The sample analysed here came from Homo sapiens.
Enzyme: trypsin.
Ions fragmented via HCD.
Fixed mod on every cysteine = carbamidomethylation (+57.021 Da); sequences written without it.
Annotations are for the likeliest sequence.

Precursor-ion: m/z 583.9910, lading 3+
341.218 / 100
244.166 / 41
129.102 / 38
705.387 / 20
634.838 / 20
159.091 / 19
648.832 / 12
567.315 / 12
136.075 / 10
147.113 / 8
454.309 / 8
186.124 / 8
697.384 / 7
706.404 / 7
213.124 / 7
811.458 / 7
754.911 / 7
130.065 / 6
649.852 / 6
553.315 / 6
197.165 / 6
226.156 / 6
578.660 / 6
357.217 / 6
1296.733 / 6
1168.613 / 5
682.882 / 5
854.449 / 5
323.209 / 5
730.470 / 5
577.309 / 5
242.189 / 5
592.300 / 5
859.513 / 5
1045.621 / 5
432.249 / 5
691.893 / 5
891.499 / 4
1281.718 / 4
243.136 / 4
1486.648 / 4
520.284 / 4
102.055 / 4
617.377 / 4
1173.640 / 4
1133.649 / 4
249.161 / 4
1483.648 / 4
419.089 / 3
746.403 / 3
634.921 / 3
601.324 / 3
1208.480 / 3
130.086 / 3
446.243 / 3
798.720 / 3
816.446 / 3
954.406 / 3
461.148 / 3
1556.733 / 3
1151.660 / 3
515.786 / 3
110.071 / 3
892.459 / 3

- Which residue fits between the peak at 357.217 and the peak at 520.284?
  It works out to 163.067, which fits tyrosine (Y) (residue mass 163.063).

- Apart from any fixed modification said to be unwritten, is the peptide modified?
  No, none.

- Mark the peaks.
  [(147.113, "y1"), (244.166, "y2"), (341.218, "y3"), (454.309, "y4"), (617.377, "y5"), (730.470, "y6"), (859.513, "y7"), (697.384, "y11^2"), (754.911, "y12^2"), (242.189, "b2"), (357.217, "b3"), (520.284, "b4"), (577.309, "b5"), (705.387, "b6"), (446.243, "b7^2"), (567.315, "b9^2"), (648.832, "b10^2"), (129.102, "y1-H2O"), (130.086, "y1-NH3"), (226.156, "y2-H2O"), (323.209, "y3-H2O"), (186.124, "internal GK"), (243.136, "internal EL"), (102.055, "imm(E)"), (136.075, "imm(Y)"), (159.091, "imm(W)")]

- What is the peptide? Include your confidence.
  KLDYGKWELYIPPK, near certain

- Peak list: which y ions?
  y1, y2, y3, y4, y5, y6, y7, y11 and y12.